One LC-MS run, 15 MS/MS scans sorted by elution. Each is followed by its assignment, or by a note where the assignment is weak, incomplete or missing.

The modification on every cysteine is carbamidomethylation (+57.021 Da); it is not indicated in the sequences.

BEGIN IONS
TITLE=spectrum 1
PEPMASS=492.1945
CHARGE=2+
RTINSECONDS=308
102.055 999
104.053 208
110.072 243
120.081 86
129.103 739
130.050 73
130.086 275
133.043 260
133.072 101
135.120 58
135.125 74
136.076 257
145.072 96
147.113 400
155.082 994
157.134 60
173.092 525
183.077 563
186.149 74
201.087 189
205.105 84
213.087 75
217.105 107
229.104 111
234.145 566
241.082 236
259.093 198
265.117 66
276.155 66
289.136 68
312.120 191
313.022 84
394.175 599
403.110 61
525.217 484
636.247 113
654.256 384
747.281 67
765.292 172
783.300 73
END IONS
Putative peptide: EAEEMCSK - 0.99
Theoretical neutral mass: 982.3736 Da
Fragment matches: 147.113 y1, 234.145 y2, 394.175 y3, 525.217 y4, 654.256 y5, 783.300 y6, 201.087 b2, 129.103 y1-18, 130.086 y1-17, 636.247 y5-18, 765.292 y6-18, 183.077 b2-18, 312.120 b3-18, 102.055 a1, 173.092 a2, 241.082 int(EE-18), 259.093 int(EE), 104.053 imm(M), 133.043 imm(C(cam))

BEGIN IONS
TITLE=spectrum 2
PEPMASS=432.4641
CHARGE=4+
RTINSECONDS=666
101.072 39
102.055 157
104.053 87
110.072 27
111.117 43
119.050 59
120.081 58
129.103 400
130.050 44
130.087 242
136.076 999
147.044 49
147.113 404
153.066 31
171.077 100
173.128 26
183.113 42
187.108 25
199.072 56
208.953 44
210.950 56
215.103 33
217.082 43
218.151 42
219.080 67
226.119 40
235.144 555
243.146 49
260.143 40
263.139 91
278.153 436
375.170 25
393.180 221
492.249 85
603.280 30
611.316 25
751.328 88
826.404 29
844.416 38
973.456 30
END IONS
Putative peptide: YVNKKEQESEVDMK - 0.90
Theoretical neutral mass: 1725.8244 Da
Fragment matches: 147.113 y1, 278.153 y2, 393.180 y3, 492.249 y4, 263.139 b2, 129.103 y1-18, 130.087 y1-17, 260.143 y2-18, 375.170 y3-18, 603.280 y5-18, 235.144 a2, 187.108 int(VD-28), 199.072 int(ES-18), 215.103 int(VD), 217.082 int(ES), 243.146 int(NK), 101.072 imm(Q), 102.055 imm(E), 104.053 imm(M), 136.076 imm(Y)

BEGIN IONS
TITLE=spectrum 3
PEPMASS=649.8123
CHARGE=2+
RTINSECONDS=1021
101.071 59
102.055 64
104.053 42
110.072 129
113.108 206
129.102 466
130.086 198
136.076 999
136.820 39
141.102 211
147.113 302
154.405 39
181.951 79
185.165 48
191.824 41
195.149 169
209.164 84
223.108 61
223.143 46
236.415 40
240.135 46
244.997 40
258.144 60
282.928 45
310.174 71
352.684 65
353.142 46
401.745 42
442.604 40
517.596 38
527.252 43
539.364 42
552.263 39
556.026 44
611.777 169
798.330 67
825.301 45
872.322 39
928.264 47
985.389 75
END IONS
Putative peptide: no confident match

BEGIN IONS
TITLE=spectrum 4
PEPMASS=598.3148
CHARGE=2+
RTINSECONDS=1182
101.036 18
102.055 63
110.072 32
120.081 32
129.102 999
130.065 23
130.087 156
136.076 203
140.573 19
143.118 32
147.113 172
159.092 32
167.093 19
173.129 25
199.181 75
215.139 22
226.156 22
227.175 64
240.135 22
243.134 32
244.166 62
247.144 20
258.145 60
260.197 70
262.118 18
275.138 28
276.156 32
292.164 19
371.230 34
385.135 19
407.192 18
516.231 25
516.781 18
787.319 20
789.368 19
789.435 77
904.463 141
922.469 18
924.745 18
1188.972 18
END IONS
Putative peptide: YKDGTELELK - 0.90
Theoretical neutral mass: 1194.6132 Da
Fragment matches: 147.113 y1, 260.197 y2, 789.435 y7, 904.463 y8, 516.781 y9^2, 292.164 b2, 407.192 b3, 129.102 y1-18, 130.087 y1-17, 371.230 y3-18, 275.138 b2-17, 102.055 imm(E), 136.076 imm(Y)

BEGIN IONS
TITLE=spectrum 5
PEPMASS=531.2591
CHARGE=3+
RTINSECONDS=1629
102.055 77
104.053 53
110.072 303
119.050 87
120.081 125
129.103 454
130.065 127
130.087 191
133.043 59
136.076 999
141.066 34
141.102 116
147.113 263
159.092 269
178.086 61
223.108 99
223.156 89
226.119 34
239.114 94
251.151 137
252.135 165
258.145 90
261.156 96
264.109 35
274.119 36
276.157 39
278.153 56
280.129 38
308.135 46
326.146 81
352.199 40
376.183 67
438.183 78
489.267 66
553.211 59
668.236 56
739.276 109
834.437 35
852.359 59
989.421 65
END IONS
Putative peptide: KIESEESNWIDNK - 0.90
Theoretical neutral mass: 1590.7526 Da
Fragment matches: 147.113 y1, 261.156 y2, 376.183 y3, 489.267 y4, 129.103 y1-18, 130.087 y1-17, 102.055 imm(E), 159.092 imm(W)
Likely interfering peptide: YSTHLHLADDCMK, charge 3, m/z 530.91; its peaks: 278.153 y2, 438.183 y3, 553.211 y4, 668.236 y5, 739.276 y6, 852.359 y7, 989.421 y8

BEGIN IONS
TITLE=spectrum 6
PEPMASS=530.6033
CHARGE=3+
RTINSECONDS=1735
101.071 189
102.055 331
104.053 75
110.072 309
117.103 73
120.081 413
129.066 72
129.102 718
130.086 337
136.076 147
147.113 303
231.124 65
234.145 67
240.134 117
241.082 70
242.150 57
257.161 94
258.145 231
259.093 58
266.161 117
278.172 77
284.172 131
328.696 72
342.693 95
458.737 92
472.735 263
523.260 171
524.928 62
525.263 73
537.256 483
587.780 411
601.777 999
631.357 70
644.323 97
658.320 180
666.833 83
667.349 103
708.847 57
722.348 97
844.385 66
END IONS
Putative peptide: RRIEEMEEELQK - 0.99
Theoretical neutral mass: 1588.7879 Da
Fragment matches: 147.113 y1, 278.172 b4^2, 342.693 b5^2, 472.735 b7^2, 537.256 b8^2, 601.777 b9^2, 658.320 b10^2, 722.348 b11^2, 129.102 y1-18, 130.086 y1-17, 257.161 y2-18, 258.145 y2-17, 667.349 b5-17, 524.928 prec-17^3, 241.082 int(EE-18), 242.150 int(LQ), 259.093 int(EE), 101.071 imm(Q), 102.055 imm(E), 104.053 imm(M), 525.263 prec-17^3+i

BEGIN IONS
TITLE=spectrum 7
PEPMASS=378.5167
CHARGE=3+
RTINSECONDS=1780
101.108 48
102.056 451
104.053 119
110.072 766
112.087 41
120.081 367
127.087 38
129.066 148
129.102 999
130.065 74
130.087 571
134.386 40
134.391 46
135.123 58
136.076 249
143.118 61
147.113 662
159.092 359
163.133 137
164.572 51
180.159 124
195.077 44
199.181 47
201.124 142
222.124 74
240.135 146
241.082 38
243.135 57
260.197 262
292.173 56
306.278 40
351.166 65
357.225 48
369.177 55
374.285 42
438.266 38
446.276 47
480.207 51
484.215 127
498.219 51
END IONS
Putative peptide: unassigned

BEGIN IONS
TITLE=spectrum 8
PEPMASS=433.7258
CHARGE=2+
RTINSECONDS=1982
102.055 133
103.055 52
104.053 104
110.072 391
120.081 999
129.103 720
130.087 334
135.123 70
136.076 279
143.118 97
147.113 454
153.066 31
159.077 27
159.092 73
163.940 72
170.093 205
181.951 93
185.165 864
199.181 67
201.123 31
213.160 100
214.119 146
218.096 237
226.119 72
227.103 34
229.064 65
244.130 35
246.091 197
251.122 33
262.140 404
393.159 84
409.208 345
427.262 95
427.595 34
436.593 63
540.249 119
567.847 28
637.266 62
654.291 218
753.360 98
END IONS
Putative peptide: LVNMFDK - 0.99
Theoretical neutral mass: 865.4368 Da
Fragment matches: 147.113 y1, 262.140 y2, 409.208 y3, 540.249 y4, 654.291 y5, 753.360 y6, 213.160 b2, 129.103 y1-18, 130.087 y1-17, 244.130 y2-18, 637.266 y5-17, 185.165 a2, 214.119 int(VN), 218.096 int(NM-28), 246.091 int(NM), 393.159 int(NMF), 104.053 imm(M), 120.081 imm(F)

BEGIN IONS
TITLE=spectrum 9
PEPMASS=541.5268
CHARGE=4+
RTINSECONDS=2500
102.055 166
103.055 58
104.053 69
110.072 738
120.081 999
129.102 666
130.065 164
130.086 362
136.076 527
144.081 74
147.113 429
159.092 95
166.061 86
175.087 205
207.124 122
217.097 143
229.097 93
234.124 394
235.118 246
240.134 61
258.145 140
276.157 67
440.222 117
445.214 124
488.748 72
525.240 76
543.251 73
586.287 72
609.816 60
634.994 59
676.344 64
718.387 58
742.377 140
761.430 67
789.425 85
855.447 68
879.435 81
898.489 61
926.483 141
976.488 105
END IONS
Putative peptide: NFASRPYTIHPHGVFYEK - 0.90
Theoretical neutral mass: 2162.0698 Da
Fragment matches: 147.113 y1, 276.157 y2, 586.287 y4, 742.377 y6, 879.435 y7, 440.222 y7^2, 976.488 y8, 488.748 y8^2, 129.102 y1-18, 130.086 y1-17, 258.145 y2-18, 234.124 a2, 207.124 int(HP-28), 235.118 int(HP), 102.055 imm(E), 110.072 imm(H), 120.081 imm(F), 136.076 imm(Y)

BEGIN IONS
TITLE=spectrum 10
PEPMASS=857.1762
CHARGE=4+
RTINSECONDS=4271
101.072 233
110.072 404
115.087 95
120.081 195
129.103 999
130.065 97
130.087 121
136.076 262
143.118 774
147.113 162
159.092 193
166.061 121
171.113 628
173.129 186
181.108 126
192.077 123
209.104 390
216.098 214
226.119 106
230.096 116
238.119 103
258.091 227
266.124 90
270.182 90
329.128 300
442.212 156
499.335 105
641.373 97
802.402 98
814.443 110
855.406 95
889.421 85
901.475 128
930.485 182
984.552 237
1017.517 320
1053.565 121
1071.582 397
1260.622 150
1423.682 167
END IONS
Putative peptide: not identified

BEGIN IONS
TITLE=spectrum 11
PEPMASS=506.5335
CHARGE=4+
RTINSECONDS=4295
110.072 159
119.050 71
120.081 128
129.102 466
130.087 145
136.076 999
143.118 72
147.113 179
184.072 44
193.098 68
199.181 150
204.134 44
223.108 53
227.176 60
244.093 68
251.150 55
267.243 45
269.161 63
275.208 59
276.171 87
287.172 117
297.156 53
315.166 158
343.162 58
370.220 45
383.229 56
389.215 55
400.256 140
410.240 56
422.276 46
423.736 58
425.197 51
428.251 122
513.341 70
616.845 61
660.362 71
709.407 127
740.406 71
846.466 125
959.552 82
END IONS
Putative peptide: ILGSGIYSSSVLHGMVFKK - 0.99
Theoretical neutral mass: 2022.0972 Da
Fragment matches: 147.113 y1, 275.208 y2, 422.276 y3, 709.407 y6, 846.466 y7, 423.736 y7^2, 959.552 y8, 616.845 y11^2, 660.362 y12^2, 227.176 b2, 428.251 b5, 129.102 y1-18, 130.087 y1-17, 410.240 b5-18, 199.181 a2, 400.256 a5, 251.150 int(LH), 276.171 int(FK), 315.166 int(LGSG), 425.197 int(HGMV), 110.072 imm(H), 120.081 imm(F), 136.076 imm(Y)

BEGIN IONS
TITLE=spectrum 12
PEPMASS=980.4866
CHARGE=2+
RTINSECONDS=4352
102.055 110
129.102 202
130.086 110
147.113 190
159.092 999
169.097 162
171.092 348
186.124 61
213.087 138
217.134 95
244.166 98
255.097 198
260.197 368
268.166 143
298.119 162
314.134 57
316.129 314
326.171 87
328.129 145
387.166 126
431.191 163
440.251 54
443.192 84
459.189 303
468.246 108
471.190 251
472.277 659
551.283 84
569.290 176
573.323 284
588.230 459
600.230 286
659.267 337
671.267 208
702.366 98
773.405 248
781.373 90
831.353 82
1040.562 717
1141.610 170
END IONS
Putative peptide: no confident match

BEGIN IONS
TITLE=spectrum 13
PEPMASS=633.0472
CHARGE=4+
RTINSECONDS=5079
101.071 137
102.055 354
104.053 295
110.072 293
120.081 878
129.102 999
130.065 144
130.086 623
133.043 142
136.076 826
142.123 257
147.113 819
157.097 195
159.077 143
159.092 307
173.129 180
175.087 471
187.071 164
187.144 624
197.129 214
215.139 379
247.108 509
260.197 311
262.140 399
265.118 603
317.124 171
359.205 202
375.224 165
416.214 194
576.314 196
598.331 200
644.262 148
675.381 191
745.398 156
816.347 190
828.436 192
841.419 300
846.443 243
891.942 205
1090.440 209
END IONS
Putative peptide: unidentified

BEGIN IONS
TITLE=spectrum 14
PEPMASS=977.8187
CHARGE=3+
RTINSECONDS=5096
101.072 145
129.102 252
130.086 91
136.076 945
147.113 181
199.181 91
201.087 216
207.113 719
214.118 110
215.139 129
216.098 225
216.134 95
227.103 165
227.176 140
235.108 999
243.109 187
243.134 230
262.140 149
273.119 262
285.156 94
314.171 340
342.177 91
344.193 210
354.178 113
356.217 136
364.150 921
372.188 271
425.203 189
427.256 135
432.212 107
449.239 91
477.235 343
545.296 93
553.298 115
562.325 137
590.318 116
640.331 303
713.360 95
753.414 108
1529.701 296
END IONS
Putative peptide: no reliable match

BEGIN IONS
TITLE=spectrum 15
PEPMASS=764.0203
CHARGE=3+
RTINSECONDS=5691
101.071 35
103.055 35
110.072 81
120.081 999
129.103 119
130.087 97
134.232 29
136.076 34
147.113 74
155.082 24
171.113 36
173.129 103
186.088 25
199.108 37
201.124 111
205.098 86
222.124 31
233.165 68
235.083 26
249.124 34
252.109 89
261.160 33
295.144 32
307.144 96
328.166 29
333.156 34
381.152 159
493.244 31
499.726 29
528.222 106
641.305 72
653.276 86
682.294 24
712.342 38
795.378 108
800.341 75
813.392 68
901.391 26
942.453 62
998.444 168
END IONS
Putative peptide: NHEFIATFFGQPTFCSVCK - 0.99
Theoretical neutral mass: 2289.0347 Da
Fragment matches: 147.113 y1, 307.144 y2, 493.244 y4, 653.276 y5, 800.341 y6, 901.391 y7, 998.444 y8, 499.726 y8^2, 252.109 b2, 381.152 b3, 528.222 b4, 641.305 b5, 712.342 b6, 813.392 b7, 129.103 y1-18, 130.087 y1-17, 235.083 b2-17, 795.378 b7-18, 942.453 b8-18, 171.113 int(PT-28), 186.088 int(GQ), 199.108 int(PT), 205.098 int(FG), 233.165 int(FI-28), 249.124 int(TF), 261.160 int(FI), 295.144 int(FF), 333.156 int(FGQ), 101.071 imm(Q), 110.072 imm(H), 120.081 imm(F)

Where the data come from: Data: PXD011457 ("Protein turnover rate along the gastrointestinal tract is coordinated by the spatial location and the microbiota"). Sample origin: Mus musculus. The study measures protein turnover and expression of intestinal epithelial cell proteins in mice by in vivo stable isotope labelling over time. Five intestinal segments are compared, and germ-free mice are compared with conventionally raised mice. Conditions of this sample: fraction: SAX fraction pH 3. Protein digestion was performed with trypsin. Fragmentation = HCD.